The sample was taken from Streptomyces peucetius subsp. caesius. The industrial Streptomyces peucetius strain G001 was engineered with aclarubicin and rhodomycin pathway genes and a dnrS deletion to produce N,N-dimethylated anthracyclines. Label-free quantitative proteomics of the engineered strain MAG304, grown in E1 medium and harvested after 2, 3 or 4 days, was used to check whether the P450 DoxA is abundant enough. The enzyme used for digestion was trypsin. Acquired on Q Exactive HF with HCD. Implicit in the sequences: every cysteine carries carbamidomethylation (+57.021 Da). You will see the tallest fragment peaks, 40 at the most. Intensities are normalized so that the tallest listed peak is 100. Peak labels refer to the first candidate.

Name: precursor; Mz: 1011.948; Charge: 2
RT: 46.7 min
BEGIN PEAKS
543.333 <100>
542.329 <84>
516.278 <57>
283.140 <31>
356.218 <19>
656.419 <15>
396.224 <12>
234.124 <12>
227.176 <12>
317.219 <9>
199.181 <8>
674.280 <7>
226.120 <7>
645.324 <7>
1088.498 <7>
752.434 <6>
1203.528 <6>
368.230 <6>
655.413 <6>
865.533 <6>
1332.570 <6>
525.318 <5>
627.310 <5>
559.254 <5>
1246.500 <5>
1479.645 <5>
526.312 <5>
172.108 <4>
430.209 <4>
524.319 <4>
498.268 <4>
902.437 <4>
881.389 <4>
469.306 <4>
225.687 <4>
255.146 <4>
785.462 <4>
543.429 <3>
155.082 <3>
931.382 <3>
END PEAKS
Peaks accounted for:
516.278 → y5
645.324 → y6
902.437 → y8
1088.498 → y10
1203.528 → y11
1332.570 → y12
1479.645 → y13
881.389 → y16²⁺
498.268 → y5-H2O
627.310 → y6-H2O
234.124 → a2
283.140 → internal PGQ
430.209 → internal FPGQ
559.254 → internal PGQFE
674.280 → internal PGQFED
Proposed peptide: NFPGQFEDGEAWEPGQSK (prob. 0.90)
Calculated monoisotopic mass: 2021.8755 Da